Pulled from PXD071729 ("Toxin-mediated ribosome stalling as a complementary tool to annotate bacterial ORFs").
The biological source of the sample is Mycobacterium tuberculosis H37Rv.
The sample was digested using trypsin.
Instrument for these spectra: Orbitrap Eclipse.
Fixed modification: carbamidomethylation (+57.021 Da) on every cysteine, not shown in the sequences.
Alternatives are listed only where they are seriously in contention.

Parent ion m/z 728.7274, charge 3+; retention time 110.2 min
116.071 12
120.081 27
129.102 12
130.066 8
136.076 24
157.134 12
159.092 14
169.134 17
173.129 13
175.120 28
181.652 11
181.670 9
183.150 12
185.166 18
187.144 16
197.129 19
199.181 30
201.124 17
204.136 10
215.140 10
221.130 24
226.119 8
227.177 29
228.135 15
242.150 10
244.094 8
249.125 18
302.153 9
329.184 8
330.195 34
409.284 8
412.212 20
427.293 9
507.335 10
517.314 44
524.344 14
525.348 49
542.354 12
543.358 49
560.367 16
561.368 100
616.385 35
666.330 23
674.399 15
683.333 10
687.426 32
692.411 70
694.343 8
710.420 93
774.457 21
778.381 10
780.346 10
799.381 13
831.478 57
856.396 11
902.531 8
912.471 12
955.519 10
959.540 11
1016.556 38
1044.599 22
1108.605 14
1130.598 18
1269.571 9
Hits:
1. LLVTLEDNGVNGGAGSAVSAALR: 0.99
Mods: none | Elemental formula: C92H158N28O33 | Theoretical neutral mass: 2183.1546 Da | Intensity explained: 28% | Bond coverage: 13 of 22 | Taxon: Mycobacterium tuberculosis | Observed mass: 2183.160 Da | Stretches of unproven order: V3-T4, L5-G9, S19-L22
Ions assigned:
116.071 12 unknown
120.081 27 unknown
129.102 12 unknown
130.066 8 unknown
136.076 24 unknown
157.134 12 unknown
159.092 14 unknown
169.134 17 unknown
173.129 13 unknown
175.120 28 y1
181.652 11 unknown
181.670 9 unknown
183.150 12 unknown
185.166 18 unknown
187.144 16 unknown
197.129 19 unknown
199.181 30 a2
201.124 17 unknown
204.136 10 unknown
215.140 10 unknown
221.130 24 unknown
226.119 8 unknown
227.177 29 b2
228.135 15 unknown
242.150 10 unknown
244.094 8 unknown
249.125 18 unknown
302.153 9 unknown
329.184 8 int(AVSA)
330.195 34 unknown
409.284 8 b4-H2O
412.212 20 unknown
427.293 9 b4
507.335 10 unknown
517.314 44 y5
524.344 14 unknown
525.348 49 unknown
542.354 12 unknown
543.358 49 unknown
560.367 16 unknown
561.368 100 unknown
616.385 35 y6
666.330 23 unknown
674.399 15 unknown
683.333 10 unknown
687.426 32 y7
692.411 70 unknown
694.343 8 unknown
710.420 93 unknown
774.457 21 y8
778.381 10 unknown
780.346 10 unknown
799.381 13 unknown
831.478 57 y9
856.396 11 unknown
902.531 8 y10
912.471 12 unknown
955.519 10 b9
959.540 11 y11
1016.556 38 y12
1044.599 22 unknown
1108.605 14 unknown
1130.598 18 y13
1269.571 9 unknown